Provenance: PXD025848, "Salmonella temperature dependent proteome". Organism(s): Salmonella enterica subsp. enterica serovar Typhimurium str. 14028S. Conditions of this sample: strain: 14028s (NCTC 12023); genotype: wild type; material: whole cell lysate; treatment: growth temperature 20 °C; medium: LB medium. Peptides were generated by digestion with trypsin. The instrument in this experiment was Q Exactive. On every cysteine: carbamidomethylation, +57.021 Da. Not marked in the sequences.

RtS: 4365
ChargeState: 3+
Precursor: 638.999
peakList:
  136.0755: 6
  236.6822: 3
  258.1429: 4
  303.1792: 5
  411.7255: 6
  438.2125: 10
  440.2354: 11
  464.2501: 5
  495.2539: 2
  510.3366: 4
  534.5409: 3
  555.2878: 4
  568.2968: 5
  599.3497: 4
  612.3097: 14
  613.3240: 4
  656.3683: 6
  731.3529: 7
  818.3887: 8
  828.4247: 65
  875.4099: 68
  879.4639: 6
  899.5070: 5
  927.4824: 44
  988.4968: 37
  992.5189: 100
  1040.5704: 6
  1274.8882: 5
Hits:
1. RVASLEGDVLGSYQHGAR (prob. 0.99)
Modifications: none | Measured neutral mass: 1913.975 Da | Residues the ladder does not order: R1-E6, G7-D8, G16-R18
Ions assigned: 303.1792 y3 +GAR; 440.2354 y4 +H; 568.2968 y5 +Q; 731.3529 y6 +Y; 818.3887 y7 +S; 875.4099 y8 +G; 438.2125 y8(2+); 988.4968 y9 +L; 656.3683 b6; 828.4247 b8 +GD; 927.4824 b9 +V; 464.2501 b9(2+); 1040.5704 b10 +L; 258.1429 internal VAS; 136.0755 immonium Y